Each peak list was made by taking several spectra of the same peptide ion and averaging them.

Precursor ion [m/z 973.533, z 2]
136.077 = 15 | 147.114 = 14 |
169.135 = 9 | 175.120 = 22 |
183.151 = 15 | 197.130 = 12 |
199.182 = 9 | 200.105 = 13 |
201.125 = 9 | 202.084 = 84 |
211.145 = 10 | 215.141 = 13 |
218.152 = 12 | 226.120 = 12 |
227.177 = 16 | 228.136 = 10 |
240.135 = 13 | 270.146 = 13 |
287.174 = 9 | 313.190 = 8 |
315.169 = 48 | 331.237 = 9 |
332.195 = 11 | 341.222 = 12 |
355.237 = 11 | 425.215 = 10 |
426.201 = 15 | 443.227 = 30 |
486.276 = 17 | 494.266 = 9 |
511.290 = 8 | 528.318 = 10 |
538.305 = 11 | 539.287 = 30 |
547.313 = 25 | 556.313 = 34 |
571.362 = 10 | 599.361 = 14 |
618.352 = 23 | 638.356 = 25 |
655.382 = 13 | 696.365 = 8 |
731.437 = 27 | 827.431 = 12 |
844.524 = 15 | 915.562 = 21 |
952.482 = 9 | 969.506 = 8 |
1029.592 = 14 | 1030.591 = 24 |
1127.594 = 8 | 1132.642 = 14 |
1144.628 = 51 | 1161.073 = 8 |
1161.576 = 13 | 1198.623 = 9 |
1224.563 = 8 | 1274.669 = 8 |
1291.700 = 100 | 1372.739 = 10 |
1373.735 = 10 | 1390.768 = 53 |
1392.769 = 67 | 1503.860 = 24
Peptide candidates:
  SNIQLVFNN(+0.98)AILASEIAK [0.80]
  SNIQLVFN(+0.98)NAILASEIAK [0.15]
Assignments for the first candidate:
147.114,y1
199.182,int. IL-CO
201.125,y2-NH3
202.084,b2
218.152,y2
227.177,int. IL
228.136,int. NI
287.174,a3
315.169,b3
331.237,y3
341.222,int. QLV
355.237,int. IQL
425.215,b4-H2O
426.201,b4-NH3
443.227,b4
528.318,a5
538.305,b5-H2O
539.287,b5-NH3
547.313,y5
556.313,b5
618.352,y6
638.356,b6-NH3
655.382,b6
731.437,y7
844.524,y8
915.562,y9
1030.591,y10
1127.594,y11-NH3
1144.628,y11
1198.623,b11-NH3
1274.669,y12-NH3
1291.700,y12
1373.735,y13-NH3
1390.768,y13
1503.860,y14

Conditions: Sample species: Escherichia coli. Spectra were acquired by HCD fragmentation.